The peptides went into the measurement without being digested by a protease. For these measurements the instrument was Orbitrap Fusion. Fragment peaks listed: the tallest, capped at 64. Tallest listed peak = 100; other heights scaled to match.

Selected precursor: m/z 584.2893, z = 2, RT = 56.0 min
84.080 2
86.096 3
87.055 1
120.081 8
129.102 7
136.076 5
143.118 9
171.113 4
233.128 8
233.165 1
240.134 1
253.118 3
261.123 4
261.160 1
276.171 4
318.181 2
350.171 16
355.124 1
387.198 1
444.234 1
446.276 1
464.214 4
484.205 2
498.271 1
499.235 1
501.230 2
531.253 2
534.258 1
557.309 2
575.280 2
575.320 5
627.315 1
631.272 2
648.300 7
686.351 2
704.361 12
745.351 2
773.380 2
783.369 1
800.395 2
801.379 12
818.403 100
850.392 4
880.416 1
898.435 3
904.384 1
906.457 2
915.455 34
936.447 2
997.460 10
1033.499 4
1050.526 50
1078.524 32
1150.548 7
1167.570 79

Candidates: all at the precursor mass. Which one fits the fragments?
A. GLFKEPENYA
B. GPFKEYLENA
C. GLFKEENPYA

Candidate C. b and y ions with a match: 10 for A, 1 for B and 14 for C.

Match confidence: 99%
Peak annotations:
253.12 y2
350.17 y3
464.21 y4
850.39 y7
997.46 y8
499.24 y8^2+
171.11 b2
318.18 b3
446.28 b4
575.32 b5
704.36 b6
818.40 b7
915.46 b8
1078.52 b9
557.31 b5-H2O
686.35 b6-H2O
800.40 b7-H2O
801.38 b7-NH3
898.44 b8-NH3
531.25 b9-NH3^2+
143.12 a2
1050.53 a9
575.28 prec-H2O^2+
1167.57 prec
233.13 internal-PY-CO
233.17 internal-LF-CO
261.12 internal-PY
261.16 internal-LF
276.17 internal-FK
501.23 internal-KEEN
534.26 internal-FKEE
84.08 imm. K-NH3
86.10 imm. L/I
87.06 imm. N
120.08 imm. F
136.08 imm. Y